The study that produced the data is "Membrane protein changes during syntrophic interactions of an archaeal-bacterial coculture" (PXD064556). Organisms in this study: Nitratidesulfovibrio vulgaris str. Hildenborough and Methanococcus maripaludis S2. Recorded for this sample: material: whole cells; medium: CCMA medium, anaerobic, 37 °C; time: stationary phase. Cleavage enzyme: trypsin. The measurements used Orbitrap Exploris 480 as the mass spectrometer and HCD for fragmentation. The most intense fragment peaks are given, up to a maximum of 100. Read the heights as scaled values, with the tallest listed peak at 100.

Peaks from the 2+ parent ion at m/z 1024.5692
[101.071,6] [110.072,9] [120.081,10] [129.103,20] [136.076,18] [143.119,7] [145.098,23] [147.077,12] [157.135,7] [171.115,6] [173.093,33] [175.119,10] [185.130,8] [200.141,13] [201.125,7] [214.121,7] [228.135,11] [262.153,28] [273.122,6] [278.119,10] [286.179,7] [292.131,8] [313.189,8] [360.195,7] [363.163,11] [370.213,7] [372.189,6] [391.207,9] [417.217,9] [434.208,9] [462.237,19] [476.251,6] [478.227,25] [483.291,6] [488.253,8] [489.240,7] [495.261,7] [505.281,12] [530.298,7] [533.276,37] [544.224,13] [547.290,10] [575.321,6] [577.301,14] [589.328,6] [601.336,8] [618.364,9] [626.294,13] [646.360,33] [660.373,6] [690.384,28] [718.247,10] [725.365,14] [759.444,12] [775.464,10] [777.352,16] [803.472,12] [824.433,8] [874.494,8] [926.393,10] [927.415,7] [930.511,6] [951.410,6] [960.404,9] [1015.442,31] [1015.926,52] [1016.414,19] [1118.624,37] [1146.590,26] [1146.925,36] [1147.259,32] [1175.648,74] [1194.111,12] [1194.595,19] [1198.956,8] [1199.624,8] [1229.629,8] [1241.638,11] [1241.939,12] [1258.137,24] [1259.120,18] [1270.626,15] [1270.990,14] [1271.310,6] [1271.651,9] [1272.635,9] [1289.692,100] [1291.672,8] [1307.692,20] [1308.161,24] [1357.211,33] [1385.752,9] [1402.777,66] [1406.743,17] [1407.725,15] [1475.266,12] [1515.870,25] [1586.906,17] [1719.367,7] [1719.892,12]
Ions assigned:
120.081,immonium F
136.076,immonium Y
143.119,a2
171.115,b2
175.119,y1
262.153,y2
292.131,internal YGA
313.189,internal GAAL
391.207,b4
462.237,b5
478.227,y4
505.281,a6
533.276,b6
577.301,y5
618.364,a7
646.360,b7
690.384,y6
759.444,b8
803.472,y7
874.494,y8
930.511,b10
1118.624,y10
1175.648,y11
1289.692,y12
1385.752,y13-NH3
1402.777,y13
1515.870,y14
1586.906,y15
Likeliest peptide: AVYGAALLNGPFAILVTDSR, probability 0.99
PTMs: none
Theoretical neutral mass: 2047.1102 Da
Precursor error: +6.6 ppm
Share of listed intensity explained: 41%
Backbone bonds with an ion: 15 of 19
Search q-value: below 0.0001
Neutral mass: 2047.124 Da